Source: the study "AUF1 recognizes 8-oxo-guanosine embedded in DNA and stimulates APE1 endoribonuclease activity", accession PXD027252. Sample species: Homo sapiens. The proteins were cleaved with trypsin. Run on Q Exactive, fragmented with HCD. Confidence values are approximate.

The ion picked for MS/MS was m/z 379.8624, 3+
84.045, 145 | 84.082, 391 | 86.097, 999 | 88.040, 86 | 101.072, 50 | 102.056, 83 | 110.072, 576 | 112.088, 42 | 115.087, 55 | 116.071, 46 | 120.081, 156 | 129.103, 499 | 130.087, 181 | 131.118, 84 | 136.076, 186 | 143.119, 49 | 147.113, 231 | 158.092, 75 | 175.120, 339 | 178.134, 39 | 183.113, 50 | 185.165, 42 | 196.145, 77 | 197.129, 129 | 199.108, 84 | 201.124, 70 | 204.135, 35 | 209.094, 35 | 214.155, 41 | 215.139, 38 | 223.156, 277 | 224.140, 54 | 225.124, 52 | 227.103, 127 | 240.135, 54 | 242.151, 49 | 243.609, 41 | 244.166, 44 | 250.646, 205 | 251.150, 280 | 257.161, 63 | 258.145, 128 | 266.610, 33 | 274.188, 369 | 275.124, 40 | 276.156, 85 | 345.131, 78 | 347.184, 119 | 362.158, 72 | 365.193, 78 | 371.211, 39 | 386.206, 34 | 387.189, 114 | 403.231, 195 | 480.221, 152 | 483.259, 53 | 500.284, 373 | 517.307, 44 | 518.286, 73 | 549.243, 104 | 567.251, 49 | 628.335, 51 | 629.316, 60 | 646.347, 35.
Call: HINDSAPEVR, confident
PTMs: none
Formula: C47H76N16O17
Calculated monoisotopic mass: 1136.5574 Da
Explained intensity: 58%
Order taken from the database: H1-I2
Matched peaks:
immonium L/I 86.097
immonium H 110.072
y4+ 500.284
y2+ 274.188
y1+ 175.120
b2+ 251.150
a2+ 223.156
y4++ 250.646
y3+ 403.231
b4+ 480.221
immonium E-H2O 84.045
int(PE) 227.103
b3-H2O+ 347.184
b5-H2O+ 549.243
immonium D 88.040
int(PE-CO) 199.108
immonium E 102.056
b3+ 365.193
y1-NH3+ 158.092
y2-NH3+ 257.161
y4-NH3+ 483.259
b5+ 567.251
immonium R-NH3 112.088
b5-H2O++ 275.124
int(PE-H2O) 209.094
y3-NH3+ 386.206